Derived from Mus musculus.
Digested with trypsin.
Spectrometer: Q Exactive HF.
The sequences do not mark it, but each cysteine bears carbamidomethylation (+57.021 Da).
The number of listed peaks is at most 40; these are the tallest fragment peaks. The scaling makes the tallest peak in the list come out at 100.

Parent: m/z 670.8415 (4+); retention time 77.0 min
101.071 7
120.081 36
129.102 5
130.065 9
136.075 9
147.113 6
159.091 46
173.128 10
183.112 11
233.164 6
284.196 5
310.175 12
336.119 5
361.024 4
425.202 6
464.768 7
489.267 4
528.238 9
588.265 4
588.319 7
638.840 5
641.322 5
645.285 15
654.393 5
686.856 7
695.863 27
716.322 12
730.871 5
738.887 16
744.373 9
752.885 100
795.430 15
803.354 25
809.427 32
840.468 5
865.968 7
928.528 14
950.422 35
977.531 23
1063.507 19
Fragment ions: y1 (147.113), y2 (310.175), y3 (425.202), y4 (588.265), y5 (645.285), y6 (716.322), y7 (803.354), y8 (950.422), y9 (1063.507), b6 (654.393), b7 (840.468), b8 (977.531), b8++ (489.267), b10++ (588.319), b11++ (638.840), b12++ (695.863), b13++ (752.885), b14++ (809.427), b15++ (865.968), y1-H2O (129.102), b2-NH3++ (120.081), b12-H2O++ (686.856), b13-NH3++ (744.373), int GYD (336.119), int PTTNN (528.238), int PTTNNI (641.322), immonium Y (136.075), immonium W (159.091)
Candidate sequences:
1) RVGLVEWHPTTNNILFSAGYDYK (confidence 0.99)
PTMs: none; Molecular formula: C124H182N32O35; Precursor mass error: -2.8 ppm; Share of listed intensity explained: 82%; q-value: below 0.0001; Protein match: Coronin-2B (Coro2b, Q8BH44); Location: 139-161; Order not shown by the fragments: R1-E6, P9-T10